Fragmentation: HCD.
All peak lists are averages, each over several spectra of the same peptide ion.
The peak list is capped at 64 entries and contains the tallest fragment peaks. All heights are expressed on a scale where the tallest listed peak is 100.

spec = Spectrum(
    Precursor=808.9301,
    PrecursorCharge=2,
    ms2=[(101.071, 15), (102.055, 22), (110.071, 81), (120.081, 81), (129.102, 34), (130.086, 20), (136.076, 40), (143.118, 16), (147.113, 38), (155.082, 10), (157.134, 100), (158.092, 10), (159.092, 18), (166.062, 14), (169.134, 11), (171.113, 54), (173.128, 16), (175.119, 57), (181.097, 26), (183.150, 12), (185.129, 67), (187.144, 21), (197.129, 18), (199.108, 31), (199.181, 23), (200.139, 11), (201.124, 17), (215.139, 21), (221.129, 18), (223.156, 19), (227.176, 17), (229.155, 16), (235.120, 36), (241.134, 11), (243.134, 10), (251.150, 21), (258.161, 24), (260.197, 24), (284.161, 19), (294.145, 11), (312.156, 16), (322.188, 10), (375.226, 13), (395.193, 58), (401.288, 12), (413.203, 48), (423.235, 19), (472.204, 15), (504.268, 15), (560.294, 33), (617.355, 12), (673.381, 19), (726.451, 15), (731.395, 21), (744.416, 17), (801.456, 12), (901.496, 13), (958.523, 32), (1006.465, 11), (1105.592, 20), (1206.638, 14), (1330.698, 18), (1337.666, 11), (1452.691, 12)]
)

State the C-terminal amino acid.
Lysine (K)

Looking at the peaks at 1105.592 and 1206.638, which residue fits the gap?
It works out to 101.046, which fits threonine (T) (residue mass 101.048).

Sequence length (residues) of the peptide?
15 residues long.

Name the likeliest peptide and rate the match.
ALEPTFGGINLEDIK
Estimated confidence: near certain, 99%
Next best: -

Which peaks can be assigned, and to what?
147.113 = y1+, 260.197 = y2+, 375.226 = y3+, 504.268 = y4+, 617.355 = y5+, 731.395 = y6+, 901.496 = y8+, 958.523 = y9+, 1105.592 = y10+, 1206.638 = y11+, 185.129 = b2+, 129.102 = y1-H2O+, 130.086 = y1-NH3+, 157.134 = a2+, 472.204 = NLED internal, 102.055 = immonium E, 120.081 = immonium F

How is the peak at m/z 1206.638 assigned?
Identity of m/z 1206.638: y11+ - the last 11 residues (TFGGINLEDIK), charge 1+.